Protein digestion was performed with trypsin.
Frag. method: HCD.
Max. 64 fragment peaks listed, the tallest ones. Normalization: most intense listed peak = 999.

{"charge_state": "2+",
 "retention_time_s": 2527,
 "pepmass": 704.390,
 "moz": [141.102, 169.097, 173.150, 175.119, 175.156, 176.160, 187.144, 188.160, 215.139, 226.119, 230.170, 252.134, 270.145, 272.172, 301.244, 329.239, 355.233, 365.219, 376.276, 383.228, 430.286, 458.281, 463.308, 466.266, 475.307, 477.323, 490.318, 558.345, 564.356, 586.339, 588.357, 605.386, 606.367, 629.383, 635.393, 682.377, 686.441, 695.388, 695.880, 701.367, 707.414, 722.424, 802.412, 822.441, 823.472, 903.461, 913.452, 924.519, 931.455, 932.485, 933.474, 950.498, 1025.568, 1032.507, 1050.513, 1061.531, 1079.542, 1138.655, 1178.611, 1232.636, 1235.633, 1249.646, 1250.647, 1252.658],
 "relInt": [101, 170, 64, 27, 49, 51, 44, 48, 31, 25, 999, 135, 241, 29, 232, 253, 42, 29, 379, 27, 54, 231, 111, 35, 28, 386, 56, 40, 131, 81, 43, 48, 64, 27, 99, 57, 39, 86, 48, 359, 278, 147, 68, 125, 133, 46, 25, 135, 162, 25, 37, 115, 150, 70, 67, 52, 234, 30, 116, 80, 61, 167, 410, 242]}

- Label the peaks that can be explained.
  376.276 -> y1 +K[TMT6plex], 477.323 -> y2 +T, 606.367 -> y3 +E, 707.414 -> y4 +T, 822.441 -> y5 +D, 950.498 -> y6 +Q, 1079.542 -> y7 +E, 329.239 -> b1 +[TMT6plex]-V, 458.281 -> b2 +E, 586.339 -> b3 +Q, 701.367 -> b4 +D, 802.412 -> b5 +T, 931.455 -> b6 +E, 1032.507 -> b7 +T, 588.357 -> y3-H2O, 932.485 -> y6-H2O, 933.474 -> y6-NH3, 1061.531 -> y7-H2O, 913.452 -> b6-H2O, 301.244 -> a1, 430.286 -> a2, 558.345 -> a3, 903.461 -> a6, 695.388 -> precursor-H2O++, 695.880 -> precursor-NH3++, 230.170 -> cleaved tag

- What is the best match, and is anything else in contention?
  [TMT6plex]-VEQDTETK[TMT6plex]
Assignment confidence: 0.99

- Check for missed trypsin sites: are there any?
  None present.

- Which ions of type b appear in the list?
  b1, b2, b3, b4, b5, b6 and b7.

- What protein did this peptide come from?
  Insulin-like growth factor 2 mRNA-binding protein 1 (IGF2BP1, Q9NZI8), residues 302 to 309.

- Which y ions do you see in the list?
  y1, y2, y3, y4, y5, y6 and y7.